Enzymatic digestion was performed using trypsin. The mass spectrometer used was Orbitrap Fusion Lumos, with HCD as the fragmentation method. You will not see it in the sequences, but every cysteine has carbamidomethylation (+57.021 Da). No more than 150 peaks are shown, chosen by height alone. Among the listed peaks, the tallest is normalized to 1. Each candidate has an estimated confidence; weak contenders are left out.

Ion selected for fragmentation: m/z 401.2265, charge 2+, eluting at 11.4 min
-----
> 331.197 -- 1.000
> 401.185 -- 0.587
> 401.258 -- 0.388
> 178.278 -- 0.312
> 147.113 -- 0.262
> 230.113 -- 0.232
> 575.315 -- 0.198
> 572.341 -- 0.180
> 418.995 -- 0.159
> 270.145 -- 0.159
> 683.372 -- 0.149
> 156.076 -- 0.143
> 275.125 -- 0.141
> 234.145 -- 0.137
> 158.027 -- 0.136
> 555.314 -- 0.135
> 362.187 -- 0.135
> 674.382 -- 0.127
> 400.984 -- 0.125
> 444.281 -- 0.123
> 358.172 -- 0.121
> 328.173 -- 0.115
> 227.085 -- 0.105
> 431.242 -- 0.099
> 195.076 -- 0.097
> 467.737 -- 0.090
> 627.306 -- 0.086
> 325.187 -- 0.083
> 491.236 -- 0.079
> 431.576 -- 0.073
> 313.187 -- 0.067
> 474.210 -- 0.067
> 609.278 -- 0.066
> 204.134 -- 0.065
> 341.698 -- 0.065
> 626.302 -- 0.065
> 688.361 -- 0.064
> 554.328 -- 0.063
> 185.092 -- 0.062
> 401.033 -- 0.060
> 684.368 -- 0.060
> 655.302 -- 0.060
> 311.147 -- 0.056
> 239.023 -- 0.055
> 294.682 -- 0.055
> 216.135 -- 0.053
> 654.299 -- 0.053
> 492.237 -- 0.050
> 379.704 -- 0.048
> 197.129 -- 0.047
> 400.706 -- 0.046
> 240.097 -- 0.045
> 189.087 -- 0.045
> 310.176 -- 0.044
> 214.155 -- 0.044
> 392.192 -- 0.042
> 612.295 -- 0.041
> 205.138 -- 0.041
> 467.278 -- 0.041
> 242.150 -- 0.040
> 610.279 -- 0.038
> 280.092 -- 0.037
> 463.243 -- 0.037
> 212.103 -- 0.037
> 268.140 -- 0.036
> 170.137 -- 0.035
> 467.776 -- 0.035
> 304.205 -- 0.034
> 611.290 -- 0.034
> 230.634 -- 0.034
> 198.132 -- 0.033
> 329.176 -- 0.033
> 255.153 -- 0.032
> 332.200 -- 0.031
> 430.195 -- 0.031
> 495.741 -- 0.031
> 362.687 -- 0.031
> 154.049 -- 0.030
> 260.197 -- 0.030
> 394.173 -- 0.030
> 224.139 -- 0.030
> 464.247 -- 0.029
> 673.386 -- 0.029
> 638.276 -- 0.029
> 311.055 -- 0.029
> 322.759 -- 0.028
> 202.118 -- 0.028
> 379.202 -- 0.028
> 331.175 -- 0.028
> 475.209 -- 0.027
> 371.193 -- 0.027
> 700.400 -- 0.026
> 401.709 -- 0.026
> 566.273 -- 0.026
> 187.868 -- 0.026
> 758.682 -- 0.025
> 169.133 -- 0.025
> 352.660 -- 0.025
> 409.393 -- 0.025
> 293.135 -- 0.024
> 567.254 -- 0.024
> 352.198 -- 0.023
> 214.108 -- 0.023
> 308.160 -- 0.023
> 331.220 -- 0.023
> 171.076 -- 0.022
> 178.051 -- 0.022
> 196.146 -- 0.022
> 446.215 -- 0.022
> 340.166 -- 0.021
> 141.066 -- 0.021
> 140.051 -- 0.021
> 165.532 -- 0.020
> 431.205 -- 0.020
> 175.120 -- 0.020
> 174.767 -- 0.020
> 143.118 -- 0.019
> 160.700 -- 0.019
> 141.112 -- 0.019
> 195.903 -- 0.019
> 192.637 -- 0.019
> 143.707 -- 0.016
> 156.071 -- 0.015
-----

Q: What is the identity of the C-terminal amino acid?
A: K, that is, lysine.

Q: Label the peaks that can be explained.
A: 147.113: y1; 202.118: a2; 212.103: b2-H2O; 216.135: y2-H2O; 230.113: b2; 234.145: y2; 313.187: y3-H2O; 331.197: y3; 332.200: y3 13C; 341.698: y6-H2O^2+; 358.172: b3; 444.281: y4; 554.328: y5-H2O; 555.314: y5-NH3; 572.341: y5; 683.372: y6-NH3; 700.400: y6

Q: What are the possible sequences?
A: TQQIPSK
P(correct): 99%
Close rivals: none in contention

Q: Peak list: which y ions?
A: y1, y2, y3, y4, y5 and y6.

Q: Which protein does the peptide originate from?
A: Centrosomal protein of 295 kDa (CEP295, Q9C0D2, Homo sapiens), residues 378 to 384.